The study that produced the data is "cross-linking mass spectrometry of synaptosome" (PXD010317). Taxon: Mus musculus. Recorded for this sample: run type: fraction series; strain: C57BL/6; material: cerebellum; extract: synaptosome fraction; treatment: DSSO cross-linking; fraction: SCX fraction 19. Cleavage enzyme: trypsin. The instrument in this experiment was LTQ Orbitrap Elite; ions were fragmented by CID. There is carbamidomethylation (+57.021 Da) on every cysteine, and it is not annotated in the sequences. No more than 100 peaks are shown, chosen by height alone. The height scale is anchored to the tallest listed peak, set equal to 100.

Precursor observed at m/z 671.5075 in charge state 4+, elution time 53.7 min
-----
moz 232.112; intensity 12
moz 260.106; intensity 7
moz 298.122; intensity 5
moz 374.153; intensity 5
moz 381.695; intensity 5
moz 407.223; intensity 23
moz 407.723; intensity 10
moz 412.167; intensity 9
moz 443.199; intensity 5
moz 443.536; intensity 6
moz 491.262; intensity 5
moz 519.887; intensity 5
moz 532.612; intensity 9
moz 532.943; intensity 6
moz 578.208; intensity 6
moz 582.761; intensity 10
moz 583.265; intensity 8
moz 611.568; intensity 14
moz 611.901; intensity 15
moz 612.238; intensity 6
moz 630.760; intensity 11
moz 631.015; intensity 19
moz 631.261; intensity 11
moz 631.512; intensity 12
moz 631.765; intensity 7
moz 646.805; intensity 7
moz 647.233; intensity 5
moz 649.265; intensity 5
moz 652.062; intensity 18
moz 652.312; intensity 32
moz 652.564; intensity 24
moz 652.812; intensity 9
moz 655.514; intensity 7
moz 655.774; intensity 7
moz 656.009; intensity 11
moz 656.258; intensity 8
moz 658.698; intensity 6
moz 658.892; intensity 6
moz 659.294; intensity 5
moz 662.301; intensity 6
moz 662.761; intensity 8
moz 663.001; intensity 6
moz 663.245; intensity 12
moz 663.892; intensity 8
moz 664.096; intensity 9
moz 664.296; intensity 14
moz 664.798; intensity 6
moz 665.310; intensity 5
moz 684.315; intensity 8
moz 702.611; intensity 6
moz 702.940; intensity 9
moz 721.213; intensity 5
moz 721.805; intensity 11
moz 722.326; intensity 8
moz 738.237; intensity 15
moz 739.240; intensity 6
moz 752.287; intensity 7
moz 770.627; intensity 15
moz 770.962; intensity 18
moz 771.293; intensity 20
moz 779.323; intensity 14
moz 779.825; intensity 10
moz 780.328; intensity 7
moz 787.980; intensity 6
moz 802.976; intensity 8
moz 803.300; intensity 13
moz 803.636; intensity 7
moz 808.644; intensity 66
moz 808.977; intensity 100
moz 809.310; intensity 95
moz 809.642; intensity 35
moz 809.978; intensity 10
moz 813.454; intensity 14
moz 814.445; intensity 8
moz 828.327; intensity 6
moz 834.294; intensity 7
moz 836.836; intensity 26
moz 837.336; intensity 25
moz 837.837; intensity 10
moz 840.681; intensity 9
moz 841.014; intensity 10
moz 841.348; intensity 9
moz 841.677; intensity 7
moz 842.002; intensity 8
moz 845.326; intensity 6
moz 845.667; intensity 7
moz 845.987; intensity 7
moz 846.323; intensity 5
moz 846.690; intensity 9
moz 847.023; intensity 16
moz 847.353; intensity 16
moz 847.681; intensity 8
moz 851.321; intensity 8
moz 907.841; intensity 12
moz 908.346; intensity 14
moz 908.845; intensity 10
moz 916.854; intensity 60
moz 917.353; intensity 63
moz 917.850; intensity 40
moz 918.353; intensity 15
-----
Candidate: CVNGM[+15.9949]CICDDDYTGEDCRDRR (prob. 99%)
Mods: oxidation on M5; Molecular formula: C100H159N35O42S5; Calculated mass: 2681.9985 Da; Backbone bonds with an ion: 11 of 20; Neutral mass: 2682.001 Da; Stretches of unproven order: C1-V2, G4-M5, T13-D16, C17-R21
Peak assignments: y19³⁺ isotope at 808.977 | y19³⁺ 2nd isotope at 809.310 | y19³⁺ at 808.644 | y14²⁺ isotope at 917.353 | y14²⁺ at 916.854 | y14²⁺ 2nd isotope at 917.850 | y19³⁺ 3rd isotope at 809.642 | y13²⁺ at 836.836 | y13²⁺ isotope at 837.336 | y18³⁺ 2nd isotope at 771.293 | y18³⁺ isotope at 770.962 | y14³⁺ isotope at 611.901 | y18³⁺ at 770.627 | b6 at 738.237 | y14²⁺ 3rd isotope at 918.353 | y14-H2O²⁺ isotope at 908.346 | y14³⁺ at 611.568 | y10²⁺ at 664.296 | y12²⁺ at 779.323 | y14-H2O²⁺ at 907.841 | a2 at 232.112 | y11²⁺ at 721.805 | y9²⁺ at 582.761 | y13²⁺ 2nd isotope at 837.837 | y12²⁺ isotope at 779.825 | y14-H2O²⁺ 2nd isotope at 908.845 | y16³⁺ isotope at 702.940 | b7 at 851.321 | y9²⁺ isotope at 583.265 | y12²⁺ 2nd isotope at 780.328 | y10-NH3²⁺ at 655.774 | b2 at 260.106 | b7-NH3 at 834.294 | y10²⁺ isotope at 664.798 | y16³⁺ at 702.611 | b6 isotope at 739.240 | y14³⁺ 2nd isotope at 612.238 | y10³⁺ isotope at 443.536 | y13-NH3²⁺ at 828.327 | b5 at 578.208 | b6-NH3 at 721.213 | y15³⁺ at 649.265 | y5²⁺ at 381.695 | y12³⁺ at 519.887 | b3 at 374.153 | y10³⁺ at 443.199